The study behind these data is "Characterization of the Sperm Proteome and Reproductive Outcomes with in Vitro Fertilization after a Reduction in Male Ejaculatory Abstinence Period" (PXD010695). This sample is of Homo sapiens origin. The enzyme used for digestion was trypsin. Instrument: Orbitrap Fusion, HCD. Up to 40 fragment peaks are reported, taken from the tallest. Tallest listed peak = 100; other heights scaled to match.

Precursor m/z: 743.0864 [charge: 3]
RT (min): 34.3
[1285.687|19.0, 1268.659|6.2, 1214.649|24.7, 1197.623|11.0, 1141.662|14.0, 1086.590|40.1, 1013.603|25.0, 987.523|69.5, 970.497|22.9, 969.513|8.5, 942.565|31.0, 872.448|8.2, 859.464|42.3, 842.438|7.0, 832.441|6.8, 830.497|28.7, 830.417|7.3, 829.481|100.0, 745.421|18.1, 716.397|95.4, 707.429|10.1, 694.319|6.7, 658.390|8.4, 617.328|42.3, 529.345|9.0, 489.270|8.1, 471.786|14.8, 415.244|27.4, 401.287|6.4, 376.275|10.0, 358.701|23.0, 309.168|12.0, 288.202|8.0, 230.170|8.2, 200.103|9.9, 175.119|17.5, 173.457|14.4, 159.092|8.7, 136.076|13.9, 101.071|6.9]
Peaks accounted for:
y1 175.12
y2 288.20
y3 401.29
y4 529.35
y5 658.39
y6 745.42
y7 859.46
y8 987.52
y9 1086.59
y10 1214.65
y11 1285.69
b2 489.27
b3 617.33
b4 716.40
b5 829.48
b6 942.57
b7 1013.60
b8 1141.66
y7-17 842.44
y8-18 969.51
y8-17 970.50
y10-17 1197.62
y11-17 1268.66
int. AQ 200.10
imm. Q 101.07
whole tag 230.17
Potential peptides: {"[TMT6plex]-QMQVLLAQVQNSEQLLR": "firm, 99%"}
Calculated monoisotopic mass: 2226.2357 Da
Precursor error: +0.7 ppm
Matched intensity: 77%
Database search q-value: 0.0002
Order taken from the database: Q1-M2